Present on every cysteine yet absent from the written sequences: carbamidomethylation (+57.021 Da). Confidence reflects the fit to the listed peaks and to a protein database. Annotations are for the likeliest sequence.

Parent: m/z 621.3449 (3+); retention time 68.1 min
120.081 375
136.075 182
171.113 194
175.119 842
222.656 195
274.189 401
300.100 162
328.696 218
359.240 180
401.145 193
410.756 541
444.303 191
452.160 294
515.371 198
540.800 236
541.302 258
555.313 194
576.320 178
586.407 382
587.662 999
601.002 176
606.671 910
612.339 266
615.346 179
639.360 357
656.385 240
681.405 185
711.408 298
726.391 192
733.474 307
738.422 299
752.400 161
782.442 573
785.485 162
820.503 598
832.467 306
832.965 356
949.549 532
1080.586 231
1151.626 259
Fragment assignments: 587.662 y16+++ | 175.119 y1 | 820.503 y7 | 782.442 b8 | 410.756 y7++ | 949.549 y8 | 586.407 y5 | 120.081 immonium F | 832.965 y15++ M+1 | 733.474 y6 | 832.467 y15++ | 711.408 b7 | 612.339 b6 | 1151.626 y10 | 541.302 b5 | 540.800 y9++ | 1080.586 y9 | 515.371 y4 | 171.113 a2 | 555.313 y15+++ | 359.240 y3 | 615.346 prec-H2O+++ | 576.320 y10++ | 752.400 b14++
Peptide candidates:
1. TPGK(me2)EAVAMESFAK(me2)ALR (confidence 0.85)
2. none of these (confidence 0.15)
PTMs: dimethylation on K4 and dimethylation on K14 | Monoisotopic mass: 1861.0132 Da | Precursor error: -0.2 ppm | Taxon: Mus musculus | Stretches of unproven order: G3-E5, A15-L16

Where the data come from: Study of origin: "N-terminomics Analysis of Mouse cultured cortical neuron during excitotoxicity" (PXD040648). Source organism: Mus musculus. The sample: strain: C57BL/6; material: primary cortical neurons (embryonic, 7 days in vitro); medium: neurobasal medium with B27; extract: N-terminal peptide enrichment (TAILS); fraction: fraction 2. Protein digestion was performed with trypsin. Peptides were fragmented with HCD and the spectra were recorded on LTQ Orbitrap.